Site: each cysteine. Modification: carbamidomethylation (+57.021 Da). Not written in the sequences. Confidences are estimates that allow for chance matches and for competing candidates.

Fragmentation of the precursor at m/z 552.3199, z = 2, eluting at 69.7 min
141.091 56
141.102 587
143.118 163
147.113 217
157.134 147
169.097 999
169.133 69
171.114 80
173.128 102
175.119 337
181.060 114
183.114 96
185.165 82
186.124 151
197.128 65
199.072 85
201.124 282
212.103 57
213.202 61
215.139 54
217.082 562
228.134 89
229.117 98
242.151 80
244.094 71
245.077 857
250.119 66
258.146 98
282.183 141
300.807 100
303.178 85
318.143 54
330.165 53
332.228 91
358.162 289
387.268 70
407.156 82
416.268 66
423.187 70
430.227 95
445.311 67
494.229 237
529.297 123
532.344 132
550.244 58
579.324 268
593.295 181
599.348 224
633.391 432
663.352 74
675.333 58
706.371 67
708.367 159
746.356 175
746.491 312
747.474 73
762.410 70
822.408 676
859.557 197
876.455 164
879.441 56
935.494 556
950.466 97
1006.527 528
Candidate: DELLTSLGKK - 0.99
Modified residues: none; Theoretical neutral mass: 1102.6234 Da; Explained intensity: 25%; Bonds covered: 7 of 9; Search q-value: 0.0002; Taxon: Rattus norvegicus; Measured neutral mass: 1102.625 Da; Order taken from the database: D1-E2, G8-K9
Ions assigned:
141.091 56 ?
141.102 587 ?
143.118 163 ?
147.113 217 y1
157.134 147 ?
169.097 999 ?
169.133 69 ?
171.114 80 ?
173.128 102 ?
175.119 337 ?
181.060 114 ?
183.114 96 ?
185.165 82 ?
186.124 151 ?
197.128 65 ?
199.072 85 ?
201.124 282 ?
212.103 57 ?
213.202 61 ?
215.139 54 ?
217.082 562 a2
228.134 89 ?
229.117 98 ?
242.151 80 ?
244.094 71 ?
245.077 857 b2
250.119 66 ?
258.146 98 int SLG
282.183 141 ?
300.807 100 ?
303.178 85 ?
318.143 54 ?
330.165 53 a3
332.228 91 y3
358.162 289 b3
387.268 70 ?
407.156 82 ?
416.268 66 ?
423.187 70 ?
430.227 95 ?
445.311 67 y4
494.229 237 ?
529.297 123 ?
532.344 132 y5
550.244 58 ?
579.324 268 ?
593.295 181 ?
599.348 224 ?
633.391 432 y6
663.352 74 ?
675.333 58 ?
706.371 67 ?
708.367 159 ?
746.356 175 ?
746.491 312 ?
747.474 73 ?
762.410 70 ?
822.408 676 ?
859.557 197 y8
876.455 164 ?
879.441 56 ?
935.494 556 ?
950.466 97 ?
1006.527 528 ?

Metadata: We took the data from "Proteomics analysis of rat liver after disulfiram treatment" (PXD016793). The sample analysed here came from Rattus norvegicus. The sample: strain: Sprague-Dawley; material: liver; treatment: none (standard diet alone); dose: 0 mg/kg body weight; medium: standard diet; time: 12 weeks. The peptides come from proteins digested with trypsin. Instrument: Q Exactive, HCD.